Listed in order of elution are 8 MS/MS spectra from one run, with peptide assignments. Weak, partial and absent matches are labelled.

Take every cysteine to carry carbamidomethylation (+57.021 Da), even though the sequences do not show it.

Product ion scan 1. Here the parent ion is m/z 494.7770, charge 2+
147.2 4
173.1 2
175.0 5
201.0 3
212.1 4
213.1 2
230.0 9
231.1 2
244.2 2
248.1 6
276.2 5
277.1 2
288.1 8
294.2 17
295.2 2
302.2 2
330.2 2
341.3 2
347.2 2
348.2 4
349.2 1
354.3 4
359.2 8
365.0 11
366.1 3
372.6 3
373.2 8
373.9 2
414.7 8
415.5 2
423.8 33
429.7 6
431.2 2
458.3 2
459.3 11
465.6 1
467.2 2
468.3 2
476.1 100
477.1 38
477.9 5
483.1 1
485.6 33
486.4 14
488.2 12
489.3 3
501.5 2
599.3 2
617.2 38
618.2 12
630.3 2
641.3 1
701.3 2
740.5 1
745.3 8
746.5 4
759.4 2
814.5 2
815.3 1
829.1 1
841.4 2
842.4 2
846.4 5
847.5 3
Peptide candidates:
#1 AATKEEAIR | 99%
PTMs: none
Molecular formula: C41H73N13O15
Theoretical neutral mass: 987.5349 Da
Error: +4.6 ppm
Marked peaks: y1 175.0; y2 288.1; y3 359.2; y4 488.2; y5 617.2; y6 745.3; y6 2+ 373.2; y7 846.4; y7 2+ 423.8; y8 2+ 459.3; b6 630.3; y5-H2O 599.3; b4-H2O 354.3; parent-H2O 2+ 485.6; y4 isotope 489.3; y5 isotope 618.2; y6 isotope 746.5; y7 isotope 847.5

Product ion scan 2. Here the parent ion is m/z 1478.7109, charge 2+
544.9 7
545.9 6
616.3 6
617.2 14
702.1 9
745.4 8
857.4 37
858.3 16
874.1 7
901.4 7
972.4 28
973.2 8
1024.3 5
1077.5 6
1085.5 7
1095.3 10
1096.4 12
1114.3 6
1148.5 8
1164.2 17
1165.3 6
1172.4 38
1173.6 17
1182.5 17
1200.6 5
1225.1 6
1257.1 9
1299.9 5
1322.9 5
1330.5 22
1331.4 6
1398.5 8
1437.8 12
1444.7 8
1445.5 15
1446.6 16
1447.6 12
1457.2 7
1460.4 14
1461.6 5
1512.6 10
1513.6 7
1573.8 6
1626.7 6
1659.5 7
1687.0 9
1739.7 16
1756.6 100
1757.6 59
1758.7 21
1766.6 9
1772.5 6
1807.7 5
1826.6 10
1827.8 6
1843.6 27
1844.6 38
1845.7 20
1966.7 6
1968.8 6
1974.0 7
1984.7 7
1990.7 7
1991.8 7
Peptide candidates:
#1 VGTSTAGSGM[Oxidation]TFSPSQNGTSLDLQAGLEAR | 90%
PTMs: oxidation on M10
Molecular formula: C121H198N36O48S
Theoretical neutral mass: 2955.3880 Da
Error: +6.5 ppm
Marked peaks: y5 544.9; y6 616.3; y8 857.4; y9 972.4; y10 1085.5; y11 1172.4; y13 1330.5; y14 1444.7; y16 1659.5; y17 1756.6; y19 1990.7; y22 2+ 1148.5; b13 1200.6; b16 1512.6; b17 1626.7; b21 1984.7; y17-NH3 1739.7; y18-NH3 1826.6; b12-H2O 1095.3; b13-H2O 1182.5; b19-H2O 1766.6; b21-H2O 1966.7; y18 or a20 1843.6; y8 isotope 858.3; y9 isotope 973.2; y11 isotope 1173.6; y13 isotope 1331.4; b16 isotope 1513.6; y17 isotope 1757.6; y18-NH3 isotope 1827.8; y19 isotope 1991.8

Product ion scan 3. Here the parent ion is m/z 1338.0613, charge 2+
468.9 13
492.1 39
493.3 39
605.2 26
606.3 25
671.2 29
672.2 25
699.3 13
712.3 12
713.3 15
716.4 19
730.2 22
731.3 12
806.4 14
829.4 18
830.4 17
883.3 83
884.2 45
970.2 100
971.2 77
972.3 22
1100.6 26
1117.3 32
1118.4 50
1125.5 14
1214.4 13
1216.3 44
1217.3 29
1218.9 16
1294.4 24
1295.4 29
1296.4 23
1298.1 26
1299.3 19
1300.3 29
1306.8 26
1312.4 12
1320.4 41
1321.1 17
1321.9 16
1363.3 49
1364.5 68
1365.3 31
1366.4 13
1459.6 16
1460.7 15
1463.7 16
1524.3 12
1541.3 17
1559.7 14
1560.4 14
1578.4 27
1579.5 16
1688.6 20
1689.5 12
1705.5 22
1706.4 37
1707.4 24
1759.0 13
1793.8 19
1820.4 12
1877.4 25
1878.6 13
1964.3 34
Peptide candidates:
#1 AYENSFSGNQDVM[Oxidation]VM[Oxidation]SPDSDFFR | 90%
PTMs: oxidation on M13 and oxidation on M15
Molecular formula: C114H163N29O42S2
Theoretical neutral mass: 2674.0952 Da
Error: +4.8 ppm
Marked peaks: y3 468.9; y5 671.2; y7 883.3; y9 1117.3; y10 1216.3; y11 1363.3; b6 712.3; b12 1312.4; b13 1459.6; y13-NH3 1560.4; b12-H2O 1294.4; b12-NH3 1295.4; y8 or b9 970.2; y14-NH3 or b15-NH3 1688.6; y14 or b15 1705.5; y7 isotope 884.2; y10 isotope 1217.3; b12-NH3 isotope 1296.4; b13 isotope 1460.7

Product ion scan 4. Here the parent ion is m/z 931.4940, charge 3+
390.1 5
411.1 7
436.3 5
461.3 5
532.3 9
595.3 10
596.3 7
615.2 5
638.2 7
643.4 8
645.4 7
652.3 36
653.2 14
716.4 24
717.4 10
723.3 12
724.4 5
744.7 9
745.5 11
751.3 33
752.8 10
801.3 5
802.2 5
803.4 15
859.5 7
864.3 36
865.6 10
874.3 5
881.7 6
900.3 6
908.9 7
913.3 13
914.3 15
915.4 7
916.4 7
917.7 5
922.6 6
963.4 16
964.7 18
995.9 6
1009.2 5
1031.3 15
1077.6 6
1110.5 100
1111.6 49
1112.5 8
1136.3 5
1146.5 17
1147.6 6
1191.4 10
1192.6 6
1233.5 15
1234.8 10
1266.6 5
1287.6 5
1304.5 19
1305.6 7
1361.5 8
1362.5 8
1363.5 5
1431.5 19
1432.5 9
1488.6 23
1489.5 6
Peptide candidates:
#1 SQHADVLIVNGGLGPTSDDLSALAAATAK | 99%
PTMs: none
Molecular formula: C119H198N34O43
Theoretical neutral mass: 2791.4352 Da
Error: +8.9 ppm
Marked peaks: y4 390.1; y5 461.3; y6 532.3; y7 645.4; y9 803.4; y10 916.4; y11 1031.3; y12 1146.5; y13 1233.5; y15 1431.5; y16 1488.6; y16 2+ 744.7; y17 2+ 801.3; y21 2+ 964.7; b6 638.2; b7 751.3; b8 864.3; b9 963.4; b10 1077.6; b12 1191.4; b13 1304.5; b14 1361.5; b13-NH3 1287.6; y8 or y15 2+ 716.4; y12 isotope 1147.6; b13 isotope 1305.6; b14 isotope 1362.5; y15 isotope 1432.5; y16 isotope 1489.5

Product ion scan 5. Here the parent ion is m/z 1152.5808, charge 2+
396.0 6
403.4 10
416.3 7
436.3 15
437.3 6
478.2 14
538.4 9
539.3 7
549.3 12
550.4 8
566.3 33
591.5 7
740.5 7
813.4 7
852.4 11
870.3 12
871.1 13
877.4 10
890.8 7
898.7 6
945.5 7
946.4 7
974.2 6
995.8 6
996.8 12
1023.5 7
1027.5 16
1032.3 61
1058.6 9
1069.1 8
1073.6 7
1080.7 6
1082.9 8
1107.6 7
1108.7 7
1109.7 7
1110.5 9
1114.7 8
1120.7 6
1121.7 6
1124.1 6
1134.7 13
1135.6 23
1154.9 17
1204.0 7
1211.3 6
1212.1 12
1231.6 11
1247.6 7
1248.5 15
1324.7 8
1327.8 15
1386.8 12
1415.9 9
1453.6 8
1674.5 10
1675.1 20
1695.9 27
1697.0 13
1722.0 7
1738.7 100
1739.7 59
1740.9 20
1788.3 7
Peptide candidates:
#1 GALPNIPGMELTDNLM[Oxidation]AFVER | 99%
PTMs: oxidation on M16
Molecular formula: C100H162N26O32S2
Theoretical neutral mass: 2303.1290 Da
Error: +7.8 ppm
Marked peaks: y3 403.4; y9 1110.5; y11 1324.7; y12 1453.6; y15 1738.7; y15 2+ 870.3; y18 2+ 1032.3; y20 2+ 1124.1; b6 566.3; b5-NH3 436.3; b6-NH3 549.3; a6 538.4; b5-NH3 isotope 437.3; y15 isotope 1739.7

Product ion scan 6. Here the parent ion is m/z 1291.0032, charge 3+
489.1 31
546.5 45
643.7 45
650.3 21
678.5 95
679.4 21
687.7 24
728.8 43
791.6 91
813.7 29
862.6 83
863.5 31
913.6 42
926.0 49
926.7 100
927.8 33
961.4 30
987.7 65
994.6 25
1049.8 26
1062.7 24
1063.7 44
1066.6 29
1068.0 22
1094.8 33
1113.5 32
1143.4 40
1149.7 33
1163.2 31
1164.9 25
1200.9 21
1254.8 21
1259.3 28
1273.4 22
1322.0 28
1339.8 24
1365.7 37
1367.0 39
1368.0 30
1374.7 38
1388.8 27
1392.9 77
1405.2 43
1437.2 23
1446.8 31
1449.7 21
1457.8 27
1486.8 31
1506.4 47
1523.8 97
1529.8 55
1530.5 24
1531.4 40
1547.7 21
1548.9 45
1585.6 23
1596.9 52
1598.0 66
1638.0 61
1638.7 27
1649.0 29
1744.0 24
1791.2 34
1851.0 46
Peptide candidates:
#1 ALPTYGPLLPAAVTSANPQEATAMLADGSTVALSMEGVR | 75%
#2 ALPTYGPLLPAAVTSANPQQATAMLADGSTVALSMEGVR with an M+1 precursor | 15%
Marked peaks (top candidate): y6 678.5; y7 791.6; y8 862.6; y9 961.4; y10 1062.7; y11 1149.7; y13 1322.0; y14 1392.9; y31 2+ 1529.8; b5 546.5; b8 813.7; b9 926.7; b11 1094.8; b14 1365.7; b16 1523.8; b17 1638.0; b29 2+ 1405.2; b20-H2O 2+ 987.7; y6 isotope 679.4; y8 isotope 863.5; b9 isotope 927.8

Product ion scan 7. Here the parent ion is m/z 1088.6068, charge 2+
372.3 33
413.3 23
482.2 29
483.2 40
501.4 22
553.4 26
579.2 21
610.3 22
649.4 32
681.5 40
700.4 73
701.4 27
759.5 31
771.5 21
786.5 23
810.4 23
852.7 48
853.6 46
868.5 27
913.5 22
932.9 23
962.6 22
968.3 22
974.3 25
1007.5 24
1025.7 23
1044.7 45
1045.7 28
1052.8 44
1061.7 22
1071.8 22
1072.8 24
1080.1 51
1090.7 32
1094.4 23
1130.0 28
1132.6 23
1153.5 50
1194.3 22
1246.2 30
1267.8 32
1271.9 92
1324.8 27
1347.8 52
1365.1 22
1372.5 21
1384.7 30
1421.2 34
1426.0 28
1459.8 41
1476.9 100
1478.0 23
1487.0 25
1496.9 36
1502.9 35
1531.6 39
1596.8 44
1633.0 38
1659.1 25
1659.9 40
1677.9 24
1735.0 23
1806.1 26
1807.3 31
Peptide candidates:
#1 [Gln->pyro-Glu]-QGIQVATGDGILNLLSLQPAGK | 90%
PTMs: cyclisation to pyroglutamate on the N-terminus
Molecular formula: C96H162N26O31
Theoretical neutral mass: 2175.1899 Da
Error: +4.2 ppm
Marked peaks: y4 372.3; y7 700.4; y16 1596.8; b7 681.5; b15 1476.9; b17-H2O 1659.1; y7 isotope 701.4; b15 isotope 1478.0

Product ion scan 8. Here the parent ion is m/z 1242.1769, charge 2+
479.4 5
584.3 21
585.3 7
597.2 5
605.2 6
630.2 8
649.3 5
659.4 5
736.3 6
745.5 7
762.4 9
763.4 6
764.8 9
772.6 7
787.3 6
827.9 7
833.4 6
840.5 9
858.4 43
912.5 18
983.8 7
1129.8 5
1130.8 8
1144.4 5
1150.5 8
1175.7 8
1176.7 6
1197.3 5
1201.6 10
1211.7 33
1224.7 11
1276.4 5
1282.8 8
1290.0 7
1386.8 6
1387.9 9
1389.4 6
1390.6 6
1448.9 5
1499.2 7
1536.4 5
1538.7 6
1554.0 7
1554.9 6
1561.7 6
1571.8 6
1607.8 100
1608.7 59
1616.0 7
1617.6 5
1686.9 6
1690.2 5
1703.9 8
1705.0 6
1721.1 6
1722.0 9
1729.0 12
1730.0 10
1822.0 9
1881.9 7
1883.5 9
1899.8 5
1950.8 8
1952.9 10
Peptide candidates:
#1 AISSGDMTLPDLAWLNTIPVIGAK | 90%
PTMs: none
Molecular formula: C112H183N27O34S
Theoretical neutral mass: 2482.3141 Da
Error: +10.1 ppm
Marked peaks: y6 584.3; y9 912.5; y11 1211.7; y12 1282.8; y15 1607.8; y16 1721.1; y17 1822.0; y18 1952.9; y22 2+ 1150.5; b12 1201.6; b15 1571.8; b18 1899.8; y16-NH3 1703.9; b9-H2O 858.4; b18-H2O 1881.9; y6 isotope 585.3; y15 isotope 1608.7; y16-NH3 isotope 1705.0

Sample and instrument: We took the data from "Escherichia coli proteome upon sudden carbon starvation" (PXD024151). Species: Escherichia coli. The sample: material: cells. The proteins had been digested by trypsin. MS2 spectra: CID, acquired on LTQ Orbitrap Elite. Expect fragment mass errors of up to 0.5 m/z.